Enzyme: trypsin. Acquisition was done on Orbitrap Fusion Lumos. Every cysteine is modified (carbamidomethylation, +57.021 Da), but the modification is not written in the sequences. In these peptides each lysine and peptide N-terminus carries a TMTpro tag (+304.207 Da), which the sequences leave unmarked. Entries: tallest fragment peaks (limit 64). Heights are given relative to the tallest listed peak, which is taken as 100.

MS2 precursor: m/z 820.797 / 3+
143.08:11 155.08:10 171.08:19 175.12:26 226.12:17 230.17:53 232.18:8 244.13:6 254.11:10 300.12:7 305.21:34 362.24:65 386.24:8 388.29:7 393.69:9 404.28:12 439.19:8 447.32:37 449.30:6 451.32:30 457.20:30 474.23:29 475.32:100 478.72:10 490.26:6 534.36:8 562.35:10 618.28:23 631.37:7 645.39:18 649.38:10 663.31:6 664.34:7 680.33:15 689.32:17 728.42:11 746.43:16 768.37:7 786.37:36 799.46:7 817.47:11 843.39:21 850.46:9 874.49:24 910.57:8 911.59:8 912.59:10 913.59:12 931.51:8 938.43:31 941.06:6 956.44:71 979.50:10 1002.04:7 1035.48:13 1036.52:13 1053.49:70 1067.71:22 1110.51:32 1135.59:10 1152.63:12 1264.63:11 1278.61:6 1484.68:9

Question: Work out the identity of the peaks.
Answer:
y1 +K	451.32
y4 +PSK	1067.71
y4^2	534.36
b1 +G	362.24
b2 +I	475.32
b3 +S	562.35
b4 +S	649.38
b6 +SN	850.46
b7 +E	979.50
b8 +G	1036.52
b9 +V	1135.59
b10 +E	1264.63
b4-H2O	631.37
a2	447.32
internal EPSK	746.43
tag ion	305.21

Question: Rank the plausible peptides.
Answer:
1. GISSSNEGVEEPSKK | 99%

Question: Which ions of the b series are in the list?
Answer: b1, b2, b3, b4, b6, b7, b8, b9 and b10.